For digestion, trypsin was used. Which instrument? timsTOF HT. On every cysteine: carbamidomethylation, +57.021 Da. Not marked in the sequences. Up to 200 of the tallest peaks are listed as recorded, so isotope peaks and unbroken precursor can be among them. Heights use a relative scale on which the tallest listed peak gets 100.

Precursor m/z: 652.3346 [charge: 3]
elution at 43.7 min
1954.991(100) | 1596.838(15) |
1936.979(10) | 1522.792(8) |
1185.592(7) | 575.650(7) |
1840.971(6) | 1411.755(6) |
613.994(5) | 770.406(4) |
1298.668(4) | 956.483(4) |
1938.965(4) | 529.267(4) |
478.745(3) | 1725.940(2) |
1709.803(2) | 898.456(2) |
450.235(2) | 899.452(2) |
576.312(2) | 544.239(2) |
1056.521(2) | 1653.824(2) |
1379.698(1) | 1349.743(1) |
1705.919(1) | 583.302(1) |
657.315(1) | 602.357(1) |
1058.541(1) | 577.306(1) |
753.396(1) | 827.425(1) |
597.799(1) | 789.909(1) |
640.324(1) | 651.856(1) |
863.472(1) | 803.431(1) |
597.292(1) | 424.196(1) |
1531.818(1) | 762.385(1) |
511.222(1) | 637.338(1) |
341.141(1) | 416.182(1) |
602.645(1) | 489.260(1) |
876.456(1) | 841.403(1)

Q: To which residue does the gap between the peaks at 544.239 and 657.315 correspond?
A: The gap comes to 113.076. The residue that fits is leucine or isoleucine (L/I), residue mass 113.084.

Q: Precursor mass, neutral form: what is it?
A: Applying (m/z − 1.00728) × 3 yields 1953.982 Da.

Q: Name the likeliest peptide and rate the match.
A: DDKGQLLGATGHSVSGEGVK
P(correct): 99%

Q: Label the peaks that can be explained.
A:
m/z 341.141: b3-18
m/z 416.182: b4
m/z 450.235: y9^2+
m/z 478.745: y10^2+
m/z 489.260: y5
m/z 529.267: y11^2+
m/z 544.239: b5
m/z 575.650: y18^3+
m/z 597.292: b12^2+
m/z 597.799: b12^2+ isotope
m/z 613.994: y19^3+
m/z 657.315: b6
m/z 762.385: b16^2+
m/z 770.406: b7
m/z 789.909: y17-18^2+
m/z 827.425: b8
m/z 898.456: b9
m/z 899.452: b9 isotope
m/z 956.483: y10
m/z 1056.521: b11
m/z 1185.592: y13
m/z 1298.668: y14
m/z 1379.698: b14
m/z 1411.755: y15
m/z 1522.792: y16-17
m/z 1596.838: y17
m/z 1709.803: b18
m/z 1954.991: precursor